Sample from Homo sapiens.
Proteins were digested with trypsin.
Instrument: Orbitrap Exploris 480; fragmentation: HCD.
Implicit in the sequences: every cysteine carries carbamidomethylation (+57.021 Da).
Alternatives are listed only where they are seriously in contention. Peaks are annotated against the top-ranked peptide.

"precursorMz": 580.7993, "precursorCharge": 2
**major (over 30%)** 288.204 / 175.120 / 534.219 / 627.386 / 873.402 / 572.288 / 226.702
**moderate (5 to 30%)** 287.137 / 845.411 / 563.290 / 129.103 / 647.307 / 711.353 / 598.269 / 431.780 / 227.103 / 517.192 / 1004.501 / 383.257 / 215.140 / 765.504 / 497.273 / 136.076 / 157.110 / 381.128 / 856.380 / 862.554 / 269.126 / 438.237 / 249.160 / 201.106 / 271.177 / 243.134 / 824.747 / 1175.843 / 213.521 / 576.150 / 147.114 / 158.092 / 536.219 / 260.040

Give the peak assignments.
y2 = 288.204, y1 = 175.120, b4 = 534.219, y5 = 627.386, b7 = 873.402, precursor-NH3 2+ = 572.288, a7 = 845.411, b5 = 647.307, internal PE = 227.103, b4-NH3 = 517.192, y8 = 1004.501, internal EI-CO = 215.140, y4-NH3 = 497.273, y1-H2O = 157.110, b7-NH3 = 856.380, y2-NH3 = 271.177, internal EI = 243.134, y1-NH3 = 158.092

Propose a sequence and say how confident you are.
RMMDIPEIR
ID confidence: very high, 99%